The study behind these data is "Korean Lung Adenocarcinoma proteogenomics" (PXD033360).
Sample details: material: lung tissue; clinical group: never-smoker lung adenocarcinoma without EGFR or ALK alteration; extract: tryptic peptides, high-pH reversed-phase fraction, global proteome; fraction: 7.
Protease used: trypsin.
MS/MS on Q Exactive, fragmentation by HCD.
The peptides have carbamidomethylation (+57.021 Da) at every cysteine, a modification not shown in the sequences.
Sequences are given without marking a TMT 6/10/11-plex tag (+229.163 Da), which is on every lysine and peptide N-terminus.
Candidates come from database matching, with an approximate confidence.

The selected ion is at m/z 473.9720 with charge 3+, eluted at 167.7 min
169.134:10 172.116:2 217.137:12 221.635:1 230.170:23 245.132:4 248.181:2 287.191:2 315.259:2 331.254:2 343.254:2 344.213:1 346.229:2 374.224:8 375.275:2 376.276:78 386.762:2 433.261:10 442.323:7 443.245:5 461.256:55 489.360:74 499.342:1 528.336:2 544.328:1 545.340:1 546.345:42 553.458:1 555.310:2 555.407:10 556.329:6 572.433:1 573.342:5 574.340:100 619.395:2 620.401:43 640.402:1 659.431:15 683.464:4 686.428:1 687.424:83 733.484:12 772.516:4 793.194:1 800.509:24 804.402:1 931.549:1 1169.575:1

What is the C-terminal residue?
Residue: lysine (K).

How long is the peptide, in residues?
The peptide has 9 residues.

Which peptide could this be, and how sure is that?
GSSLLLMLK
Est. probability: 99%

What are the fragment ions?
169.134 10 n/a
172.116 2 n/a
217.137 12 internal LM-CO
221.635 1 n/a
230.170 23 cleaved tag
245.132 4 internal LM
248.181 2 n/a
287.191 2 b1
315.259 2 n/a
331.254 2 n/a
343.254 2 n/a
344.213 1 n/a
346.229 2 a2
374.224 8 b2
375.275 2 n/a
376.276 78 y1
386.762 2 n/a
433.261 10 a3
442.323 7 n/a
443.245 5 b3-H2O
461.256 55 b3
489.360 74 y2
499.342 1 n/a
528.336 2 n/a
544.328 1 n/a
545.340 1 n/a
546.345 42 a4
553.458 1 n/a
555.310 2 n/a
555.407 10 n/a
556.329 6 b4-H2O
572.433 1 n/a
573.342 5 n/a
574.340 100 b4
619.395 2 n/a
620.401 43 y3
640.402 1 n/a
659.431 15 a5
683.464 4 n/a
686.428 1 n/a
687.424 83 b5
733.484 12 y4
772.516 4 a6
793.194 1 n/a
800.509 24 b6
804.402 1 n/a
931.549 1 b7
1169.575 1 n/a

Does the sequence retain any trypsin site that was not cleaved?
None present.